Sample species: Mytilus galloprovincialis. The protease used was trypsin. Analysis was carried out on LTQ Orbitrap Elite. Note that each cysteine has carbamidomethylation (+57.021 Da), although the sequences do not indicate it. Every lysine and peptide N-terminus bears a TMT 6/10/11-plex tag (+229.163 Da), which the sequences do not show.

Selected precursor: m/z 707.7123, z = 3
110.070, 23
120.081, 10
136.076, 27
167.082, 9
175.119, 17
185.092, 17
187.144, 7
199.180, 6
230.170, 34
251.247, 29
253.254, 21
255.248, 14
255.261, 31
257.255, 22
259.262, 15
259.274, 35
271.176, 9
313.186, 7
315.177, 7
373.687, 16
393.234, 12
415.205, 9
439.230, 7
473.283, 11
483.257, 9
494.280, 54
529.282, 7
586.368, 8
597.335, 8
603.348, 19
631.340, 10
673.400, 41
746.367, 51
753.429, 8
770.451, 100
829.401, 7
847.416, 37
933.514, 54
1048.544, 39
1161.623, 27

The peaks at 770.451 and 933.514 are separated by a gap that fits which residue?
A gap of 163.063 fits tyrosine (Y), residue mass 163.063.

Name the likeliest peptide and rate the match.
YTHDTILDYPSIGQIR
Estimated confidence: 99%

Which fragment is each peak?
770.451 [y(7)]; 933.514 [y(8)]; 494.280 [b(2)]; 746.367 [b(4)]; 673.400 [y(6)]; 1048.544 [y(9)]; 847.416 [b(5)]; 230.170 [whole tag]; 136.076 [imm(Y)]; 1161.623 [y(10)]; 110.070 [imm(H)]; 603.348 [a(3)]; 185.092 [internal PS]; 175.119 [y(1)]; 373.687 [b(4)^2]; 393.234 [b(1)]; 473.283 [y(4)]; 631.340 [b(3)]; 415.205 [b(5)-H2O^2]; 483.257 [internal PSIGQ]; 167.082 [internal PS-H2O]; 271.176 [y(2)-NH3]; 753.429 [y(7)-NH3]; 586.368 [y(5)]; 829.401 [b(5)-H2O]